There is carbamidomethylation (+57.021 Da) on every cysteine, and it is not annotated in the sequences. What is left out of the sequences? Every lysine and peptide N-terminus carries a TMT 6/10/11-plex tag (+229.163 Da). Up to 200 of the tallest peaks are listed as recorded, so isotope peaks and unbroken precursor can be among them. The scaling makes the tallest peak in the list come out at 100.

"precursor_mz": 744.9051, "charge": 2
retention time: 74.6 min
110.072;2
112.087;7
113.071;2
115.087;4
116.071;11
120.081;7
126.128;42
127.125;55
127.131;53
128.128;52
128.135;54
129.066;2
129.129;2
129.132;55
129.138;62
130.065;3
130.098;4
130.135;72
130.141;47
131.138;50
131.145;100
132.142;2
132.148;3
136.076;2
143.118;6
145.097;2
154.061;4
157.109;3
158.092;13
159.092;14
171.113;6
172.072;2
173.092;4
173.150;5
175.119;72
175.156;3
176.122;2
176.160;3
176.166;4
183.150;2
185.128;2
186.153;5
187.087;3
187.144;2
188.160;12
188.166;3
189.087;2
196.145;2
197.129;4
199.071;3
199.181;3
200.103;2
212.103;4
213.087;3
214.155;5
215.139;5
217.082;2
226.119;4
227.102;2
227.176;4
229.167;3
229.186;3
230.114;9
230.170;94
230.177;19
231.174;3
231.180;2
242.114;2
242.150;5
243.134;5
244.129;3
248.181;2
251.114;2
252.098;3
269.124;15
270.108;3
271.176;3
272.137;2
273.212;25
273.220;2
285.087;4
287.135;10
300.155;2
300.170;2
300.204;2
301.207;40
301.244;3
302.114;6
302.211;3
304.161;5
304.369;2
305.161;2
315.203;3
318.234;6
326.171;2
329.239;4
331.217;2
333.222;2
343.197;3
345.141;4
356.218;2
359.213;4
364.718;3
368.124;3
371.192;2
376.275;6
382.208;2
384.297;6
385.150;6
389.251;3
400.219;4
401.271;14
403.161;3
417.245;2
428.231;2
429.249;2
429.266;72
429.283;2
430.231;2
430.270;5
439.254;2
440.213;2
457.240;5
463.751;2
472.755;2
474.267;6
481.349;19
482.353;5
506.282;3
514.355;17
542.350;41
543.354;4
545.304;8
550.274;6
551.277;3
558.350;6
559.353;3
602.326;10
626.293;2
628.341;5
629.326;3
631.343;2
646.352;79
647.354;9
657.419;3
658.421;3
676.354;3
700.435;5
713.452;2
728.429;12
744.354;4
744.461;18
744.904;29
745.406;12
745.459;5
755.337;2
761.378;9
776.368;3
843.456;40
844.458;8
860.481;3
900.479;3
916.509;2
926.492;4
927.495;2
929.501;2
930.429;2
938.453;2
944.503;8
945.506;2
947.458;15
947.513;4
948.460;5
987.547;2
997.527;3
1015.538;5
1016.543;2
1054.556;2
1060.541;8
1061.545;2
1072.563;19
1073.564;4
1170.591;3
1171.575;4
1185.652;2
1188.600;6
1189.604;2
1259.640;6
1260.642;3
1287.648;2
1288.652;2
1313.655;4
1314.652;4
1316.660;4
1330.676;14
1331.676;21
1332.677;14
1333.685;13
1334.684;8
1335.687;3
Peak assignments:
175.119	y1
304.161	y2
417.245	y3
474.267	y4
545.304	y5
646.352	y6
761.378	y7
947.458	y8
1060.541	y9
1188.600	y10
301.207	b1
429.266	b2
542.350	b3
728.429	b4
843.456	b5
944.503	b6
1015.538	b7
1072.563	b8
1185.652	b9
157.109	y1-H2O
158.092	y1-NH3
287.135	y2-NH3
400.219	y3-NH3
457.240	y4-NH3
628.341	y6-H2O
629.326	y6-NH3
930.429	y8-NH3
1170.591	y10-H2O
1171.575	y10-NH3
926.492	b6-H2O
997.527	b7-H2O
1054.556	b8-H2O
273.212	a1
401.271	a2
514.355	a3
700.435	a4
916.509	a6
987.547	a7
744.904	parent(2+)
129.066	int(AG)
143.118	int(GL-CO)
145.097	int(TA-CO)
171.113	int(GL)
173.092	int(TA)
189.087	int(DT-CO)
199.071	int(DT-H2O)
212.103	int(TAG-H2O)
214.155	int(QI-CO)
215.139	int(LE-CO)
217.082	int(DT)
230.114	int(TAG)
242.150	int(QI)
243.134	int(LE)
300.155	int(GLE)
300.170	int(IW)
302.114	int(WD)
343.197	int(TAGL)
345.141	int(DTAG)
371.192	int(AGLE)
385.150	int(WDT-H2O)
403.161	int(WDT)
428.231	int(QIW)
112.087	Imm-R-NH3
159.092	Imm-W
230.170	intact tag
126.128	reporter ion
127.125	reporter ion
127.131	reporter ion
128.128	reporter ion
128.135	reporter ion
129.129	reporter ion
129.132	reporter ion
129.138	reporter ion
130.135	reporter ion
130.141	reporter ion
131.138	reporter ion
131.145	reporter ion
132.142	reporter ion isotope
132.148	reporter ion isotope
176.122	y1 isotope
231.174	intact tag isotope
302.211	b1 isotope
430.270	b2 isotope
543.354	b3 isotope
647.354	y6 isotope
745.406	parent(2+) isotope
844.458	b5 isotope
927.495	b6-H2O isotope
945.506	b6 isotope
948.460	y8 isotope
1016.543	b7 isotope
1061.545	y9 isotope
1073.564	b8 isotope
1189.604	y10 isotope
Proposed peptide: AQIWDTAGLER [0.99]
PTMs: only the fixed ones; Mass error: +1.4 ppm; Explained intensity: 77%; Cleavages seen: 10 of 10; Source protein: Ras-related protein Rab-25 (RAB25, P57735); Location: 63-73; Order not shown by the fragments: none

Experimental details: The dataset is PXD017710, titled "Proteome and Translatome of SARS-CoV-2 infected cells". Sample origin: Homo sapiens. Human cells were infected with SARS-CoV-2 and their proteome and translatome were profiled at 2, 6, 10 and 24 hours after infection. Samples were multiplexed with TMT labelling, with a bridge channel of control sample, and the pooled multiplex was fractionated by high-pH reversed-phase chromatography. Recorded for this sample: run type: fraction series; material: cells; fraction: 4. Digest: trypsin. Instrument used: Q Exactive HF. Fragmentation used: HCD.